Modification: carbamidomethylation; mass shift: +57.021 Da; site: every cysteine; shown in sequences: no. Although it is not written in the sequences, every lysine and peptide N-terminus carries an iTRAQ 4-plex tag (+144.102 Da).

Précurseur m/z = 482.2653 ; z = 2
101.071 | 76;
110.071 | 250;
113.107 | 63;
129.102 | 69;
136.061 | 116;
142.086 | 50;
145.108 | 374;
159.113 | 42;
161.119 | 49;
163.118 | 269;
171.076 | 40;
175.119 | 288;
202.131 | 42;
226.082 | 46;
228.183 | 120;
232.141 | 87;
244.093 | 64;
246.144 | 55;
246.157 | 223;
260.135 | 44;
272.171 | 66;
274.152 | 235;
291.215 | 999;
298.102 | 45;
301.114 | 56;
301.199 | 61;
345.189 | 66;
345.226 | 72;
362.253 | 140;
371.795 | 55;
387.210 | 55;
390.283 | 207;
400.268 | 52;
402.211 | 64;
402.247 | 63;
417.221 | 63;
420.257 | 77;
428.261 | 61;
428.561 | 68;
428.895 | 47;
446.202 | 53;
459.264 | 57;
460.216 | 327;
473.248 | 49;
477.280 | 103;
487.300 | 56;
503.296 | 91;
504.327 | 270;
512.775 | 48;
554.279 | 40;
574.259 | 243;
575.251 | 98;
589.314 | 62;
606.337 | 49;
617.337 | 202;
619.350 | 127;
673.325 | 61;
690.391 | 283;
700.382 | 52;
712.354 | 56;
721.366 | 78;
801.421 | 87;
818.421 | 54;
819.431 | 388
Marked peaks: y1 291.22; y2 362.25; y5 619.35; y6 690.39; b1 274.15; b2 345.19; b3 402.21; b6 673.33; y2-NH3 345.23; a1 246.16; cleaved tag 145.11
Match: EAGEAAK
P(correct): 90%
Competing matches: none
Monoisotopic mass: 962.5276 Da
Bonds covered: 5 of 6
Protein's organism: Mus musculus
Precursor neutral mass: 962.516 Da
Residues whose order the peaks leave open: E4-A5

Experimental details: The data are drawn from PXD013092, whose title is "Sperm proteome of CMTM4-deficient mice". The biological source of the sample is Mus musculus. Recorded for this sample: material: sperm; itraq mix: Cmtm4 knockout and wild type. enzyme=trypsin. The instrument was Q Exactive.